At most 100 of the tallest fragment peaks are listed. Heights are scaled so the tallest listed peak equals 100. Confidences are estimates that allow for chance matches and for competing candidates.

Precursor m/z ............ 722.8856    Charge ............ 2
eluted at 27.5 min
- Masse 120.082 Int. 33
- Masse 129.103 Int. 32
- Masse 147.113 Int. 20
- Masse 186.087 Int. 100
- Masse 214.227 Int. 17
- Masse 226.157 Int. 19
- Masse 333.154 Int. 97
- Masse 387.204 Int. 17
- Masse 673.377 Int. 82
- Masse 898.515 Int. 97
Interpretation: ANFVDPKPQAMVK
Assignment confidence: 0.90
Mods: none
Theoretical neutral mass: 1443.7544 Da
Cleavages seen: 5 of 12
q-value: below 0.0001
Measured neutral mass: 1443.757 Da
Order not shown by the fragments: A1-N2, V4-D5, P6-K7, P8-V12
Peak annotations: 186.087 b2 | 898.515 y8 | 333.154 b3 | 673.377 y6 | 120.082 F immonium | 129.103 y1-18 | 147.113 y1 | 226.157 int PK

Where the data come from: Biological source: Microbacterium sp. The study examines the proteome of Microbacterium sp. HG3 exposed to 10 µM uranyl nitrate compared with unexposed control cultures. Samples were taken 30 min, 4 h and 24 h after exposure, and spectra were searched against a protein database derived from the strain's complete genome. Proteins were separated by SDS-PAGE, gel bands were excised and digested with trypsin, and peptides were analysed by nanoLC-MS/MS with a 180-min gradient on a Q Exactive HF. The sample: strain: HG3. The peptides come from proteins digested with trypsin. The measurements were made on Q Exactive HF.